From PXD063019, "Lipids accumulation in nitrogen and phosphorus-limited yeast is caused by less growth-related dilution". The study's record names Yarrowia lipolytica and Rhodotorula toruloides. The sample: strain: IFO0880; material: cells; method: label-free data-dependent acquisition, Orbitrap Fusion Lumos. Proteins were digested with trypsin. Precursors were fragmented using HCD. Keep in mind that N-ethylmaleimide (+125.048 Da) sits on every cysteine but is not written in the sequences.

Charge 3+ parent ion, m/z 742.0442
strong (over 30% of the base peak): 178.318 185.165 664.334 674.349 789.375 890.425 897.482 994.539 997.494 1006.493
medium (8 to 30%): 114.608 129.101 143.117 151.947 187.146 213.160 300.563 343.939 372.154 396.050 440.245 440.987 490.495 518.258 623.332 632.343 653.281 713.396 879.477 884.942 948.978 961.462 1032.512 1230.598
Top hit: VLDQTRPSPPTAATN[+0.9840]GVNGAEK (99%)
Formula: C93H154N28O35
Error: -1.1 ppm
Bonds covered: 11 of 21
Precursor neutral mass: 2223.111 Da
Stretches of unproven order: V1-L2, T5-R6, P7-S8, P10-A12, G16-V17, N18-K22
Fragment ions:
mz,ion
129.101,y1-H2O
185.165,a2
213.160,b2
372.154,internal NGAE
440.245,b8-H2O++
518.258,y5
623.332,b12-H2O++
632.343,b12++
664.334,y14++
674.349,y7
713.396,b6
789.375,y8
879.477,b8-H2O
884.942,y18++
890.425,y9
897.482,b8
948.978,y19++
961.462,y10
994.539,b9
997.494,y20-H2O++
1006.493,y20++
1230.598,y13